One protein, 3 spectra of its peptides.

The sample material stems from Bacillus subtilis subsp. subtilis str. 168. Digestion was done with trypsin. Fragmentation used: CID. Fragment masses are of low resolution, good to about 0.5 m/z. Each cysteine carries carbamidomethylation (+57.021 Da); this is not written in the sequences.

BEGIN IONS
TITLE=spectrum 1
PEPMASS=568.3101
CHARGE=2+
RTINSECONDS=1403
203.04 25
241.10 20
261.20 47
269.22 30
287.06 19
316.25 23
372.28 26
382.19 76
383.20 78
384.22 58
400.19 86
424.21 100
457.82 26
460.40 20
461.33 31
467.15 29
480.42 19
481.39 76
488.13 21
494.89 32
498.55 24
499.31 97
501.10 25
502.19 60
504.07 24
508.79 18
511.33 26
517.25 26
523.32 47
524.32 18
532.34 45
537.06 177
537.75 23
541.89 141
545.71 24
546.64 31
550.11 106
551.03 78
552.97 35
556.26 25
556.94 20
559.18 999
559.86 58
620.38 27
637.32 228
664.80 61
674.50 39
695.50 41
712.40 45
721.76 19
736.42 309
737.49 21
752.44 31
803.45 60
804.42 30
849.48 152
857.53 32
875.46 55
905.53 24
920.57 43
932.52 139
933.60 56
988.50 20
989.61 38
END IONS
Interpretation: GGTALVNVYNK
ID confidence: 99%
Assignments: y2 (261.20); b4-H2O (269.22); b4 (287.06); b5-H2O (382.19); b5 (400.19); y3 (424.21); b6 (499.31); y9 2+ (511.33); y4 (523.32); y4 M+1 (524.32); prec-H2O 2+ (559.18); y5-NH3 (620.38); y5 (637.32); b8 (712.40); y6 (736.42); y6 M+1 (737.49); y7 (849.48); b9-H2O (857.53); b9 (875.46); y8 (920.57); b10 (989.61)

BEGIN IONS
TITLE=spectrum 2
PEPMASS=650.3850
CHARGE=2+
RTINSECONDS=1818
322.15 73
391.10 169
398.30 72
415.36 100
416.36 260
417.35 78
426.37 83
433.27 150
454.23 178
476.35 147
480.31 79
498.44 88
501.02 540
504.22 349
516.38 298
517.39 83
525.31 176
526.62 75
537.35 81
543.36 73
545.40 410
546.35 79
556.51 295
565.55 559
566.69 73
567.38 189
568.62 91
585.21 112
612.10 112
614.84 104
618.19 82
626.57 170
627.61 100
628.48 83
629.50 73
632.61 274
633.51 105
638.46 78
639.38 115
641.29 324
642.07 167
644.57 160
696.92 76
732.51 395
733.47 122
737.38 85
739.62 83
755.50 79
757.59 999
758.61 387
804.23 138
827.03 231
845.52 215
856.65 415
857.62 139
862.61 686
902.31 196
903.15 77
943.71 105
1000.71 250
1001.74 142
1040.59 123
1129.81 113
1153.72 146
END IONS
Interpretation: GLEGSVIVERLK
ID confidence: 99%
Assignments: y3-H2O (398.30); y3 (416.36); y3 M+1 (417.35); b5-H2O (426.37); y9 2+ (501.02); b6-H2O (525.31); b6 (543.36); y4 (545.40); y4 M+1 (546.35); y10 2+ (565.55); b7-H2O (638.46); prec-H2O 2+ (641.29); y5 (644.57); b8 (755.50); y6 (757.59); y6 M+1 (758.61); y7 (856.65); y7 M+1 (857.62); y8 (943.71); y9 (1000.71); y9 M+1 (1001.74); b10 (1040.59); y10 (1129.81); b11 (1153.72)

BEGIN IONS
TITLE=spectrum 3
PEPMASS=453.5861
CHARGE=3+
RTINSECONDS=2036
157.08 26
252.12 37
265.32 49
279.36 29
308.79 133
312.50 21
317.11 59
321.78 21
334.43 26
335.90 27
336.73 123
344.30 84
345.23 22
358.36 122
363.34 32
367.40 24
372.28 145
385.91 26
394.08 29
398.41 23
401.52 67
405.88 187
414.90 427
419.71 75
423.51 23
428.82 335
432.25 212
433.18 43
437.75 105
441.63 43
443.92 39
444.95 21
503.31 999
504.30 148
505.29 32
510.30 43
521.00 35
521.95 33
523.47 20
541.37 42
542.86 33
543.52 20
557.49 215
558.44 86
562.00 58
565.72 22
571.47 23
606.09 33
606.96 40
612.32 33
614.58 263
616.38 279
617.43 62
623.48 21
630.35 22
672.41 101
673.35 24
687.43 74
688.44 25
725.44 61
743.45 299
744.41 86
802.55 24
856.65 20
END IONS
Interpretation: MLRGVDALADAVK
ID confidence: 99%
Assignments: y6 2+ (308.79); b6 2+ (336.73); y7 2+ (344.30); b7 2+ or y11 3+ (372.28); b8 2+ (428.82); y4 (432.25); y4 M+1 (433.18); y5 (503.31); y5 M+1 (504.30); b11 2+ or b5 (557.49); b12 2+ (606.96); y12 2+ (614.58); y6 (616.38); y6 M+1 (617.43); b6 (672.41); b6 M+1 (673.35); y7 (687.43); y7 M+1 (688.44); b7-H2O (725.44); b7 (743.45); b7 M+1 (744.41); y8 (802.55)

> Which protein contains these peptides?
Chaperonin GroEL (groEL, P28598).

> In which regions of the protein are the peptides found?
MLRGVDALADAVK (15-27), GGTALVNVYNK (413-423), GLEGSVIVERLK (456-467).

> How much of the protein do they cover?
Coverage: 36 of 544 residues, 7%.